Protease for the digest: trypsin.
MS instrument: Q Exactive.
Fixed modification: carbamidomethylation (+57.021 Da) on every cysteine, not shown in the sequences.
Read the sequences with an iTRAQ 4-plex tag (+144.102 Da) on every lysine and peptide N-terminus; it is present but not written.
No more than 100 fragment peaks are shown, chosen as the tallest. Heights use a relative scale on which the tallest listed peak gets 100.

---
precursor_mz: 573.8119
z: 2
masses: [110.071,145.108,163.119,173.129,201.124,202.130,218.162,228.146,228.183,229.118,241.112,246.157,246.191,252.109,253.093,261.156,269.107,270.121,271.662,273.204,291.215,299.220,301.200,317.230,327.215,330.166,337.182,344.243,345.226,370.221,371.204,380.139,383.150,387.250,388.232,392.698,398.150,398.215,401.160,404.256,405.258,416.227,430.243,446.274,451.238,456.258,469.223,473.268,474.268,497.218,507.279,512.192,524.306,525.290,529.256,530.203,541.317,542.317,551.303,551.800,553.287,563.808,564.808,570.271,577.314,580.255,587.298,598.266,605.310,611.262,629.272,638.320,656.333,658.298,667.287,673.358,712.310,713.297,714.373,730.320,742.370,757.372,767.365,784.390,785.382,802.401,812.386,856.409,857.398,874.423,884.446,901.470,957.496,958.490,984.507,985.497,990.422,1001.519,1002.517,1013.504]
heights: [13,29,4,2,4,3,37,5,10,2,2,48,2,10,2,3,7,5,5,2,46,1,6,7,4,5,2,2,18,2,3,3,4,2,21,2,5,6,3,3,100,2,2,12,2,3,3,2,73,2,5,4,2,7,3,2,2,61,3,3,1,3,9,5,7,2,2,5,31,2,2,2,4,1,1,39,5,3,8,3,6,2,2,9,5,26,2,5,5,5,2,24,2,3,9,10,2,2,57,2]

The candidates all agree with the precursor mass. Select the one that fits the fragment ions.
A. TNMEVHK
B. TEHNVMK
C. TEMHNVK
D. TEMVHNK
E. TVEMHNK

Choice E, TVEMHNK. Matched b and y ions stand at 5 for A, 5 for B, 5 for C, 9 for D and 14 for E.

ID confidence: 99%
Assigned peaks: H immonium = 110.071; intact tag = 145.108; int. VE-CO = 201.124; a1 = 218.162; int. VE = 229.118; int. MH-CO = 241.112; b1 = 246.157; int. HN = 252.109; int. MH = 269.107; y1-H2O = 273.204; y1 = 291.215; a2 = 317.230; b2-H2O = 327.215; y4++ = 337.182; b2 = 345.226; int. EMH-H2O = 380.139; int. MHN = 383.150; y2-H2O = 387.250; y2-NH3 = 388.232; y5-H2O++ = 392.698; int. EMH = 398.150; y2 = 405.258; a3 = 446.274; y6++ = 451.238; b3-H2O = 456.258; b3 = 474.268; int. VEMH = 497.218; int. EMHN = 512.192; y3-H2O = 524.306; y3-NH3 = 525.290; y3 = 542.317; precursor-H2O++ = 564.808; a4 = 577.314; b4-H2O = 587.298; b4 = 605.310; y4-NH3 = 656.333; y4 = 673.358; a5 = 714.373; b5 = 742.370; y5-H2O = 784.390; y5 = 802.401; b6 = 856.409; y6-NH3 = 884.446; y6 = 901.470